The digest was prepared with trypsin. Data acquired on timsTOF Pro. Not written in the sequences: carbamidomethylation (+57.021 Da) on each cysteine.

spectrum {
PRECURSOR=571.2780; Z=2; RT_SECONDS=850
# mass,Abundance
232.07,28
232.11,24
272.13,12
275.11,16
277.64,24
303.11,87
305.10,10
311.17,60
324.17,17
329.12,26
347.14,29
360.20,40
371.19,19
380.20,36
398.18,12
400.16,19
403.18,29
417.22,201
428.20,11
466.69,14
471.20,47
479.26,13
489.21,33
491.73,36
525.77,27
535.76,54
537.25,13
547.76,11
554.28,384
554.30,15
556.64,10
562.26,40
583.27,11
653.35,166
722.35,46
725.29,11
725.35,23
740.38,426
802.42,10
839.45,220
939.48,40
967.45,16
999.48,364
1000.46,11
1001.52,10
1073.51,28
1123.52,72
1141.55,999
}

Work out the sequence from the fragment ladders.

Precursor m/z 571.2780 at 2+ works out to 1140.541 Da neutral mass.

y ions read from the C-terminal end; the starting point is water plus a proton (19.018):
y(n) 360.20: +341.18 = a gap, left open
y(n) 417.22: +57.02 = G
y(n) 554.28: +137.06 = H
y(n) 653.35: +99.07 = V
y(n) 740.38: +87.03 = S
y(n) 839.45: +99.07 = V
y(n) 999.48: +160.03 = C(+57.02)
Intact peptide (MH+) less the final y ion: 142.07 = possibly A + A

From the N-terminus, the b series, with one proton (1.007) as its origin:
b(n) 303.11: +302.10 = a gap, left open
b(n) 489.21: +186.10 = maybe S + V; order not shown
b(n) 725.35: +236.14 = maybe H + V; order not shown
b(n) 967.45: +242.10 = maybe N + Q; order not shown
MH+ less water exceeds the last b ion by 156.09, corresponding to R

b 967.45 plus y 360.20 differs from the neutral mass plus two protons by 185.09 = maybe A + N, or G + Q; order not shown

What the steps support is [gap 142.07]CVSVHG[gap 185.09]R; they leave the rest open.

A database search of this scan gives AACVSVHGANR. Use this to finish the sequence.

The gap of 142.07 is AA, calculated 142.074.
The gap of 185.09 is AN, calculated 185.080.
Total: 1140.546 Da calculated, 1140.541 Da from the precursor.

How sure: 0.99
Peak annotations:
- y3 +ANR, 360.20
- y4 +G, 417.22
- y5 +H, 554.28
- y5^2, 277.64
- y6 +V, 653.35
- y7 +S, 740.38
- y8 +V, 839.45
- y9 +C, 999.48
- y10^2 +A, 535.76
- b3 +AAC, 303.11
- b5 +VS, 489.21
- b7 +VH, 725.35
- b10 +GAN, 967.45
- y5-17, 537.25
- y9-17^2, 491.73
- b5-18, 471.20
- a3, 275.11
- precursor, 1141.55
- AC internal, 232.07
- SVH internal, 324.17
- CVS internal, 347.14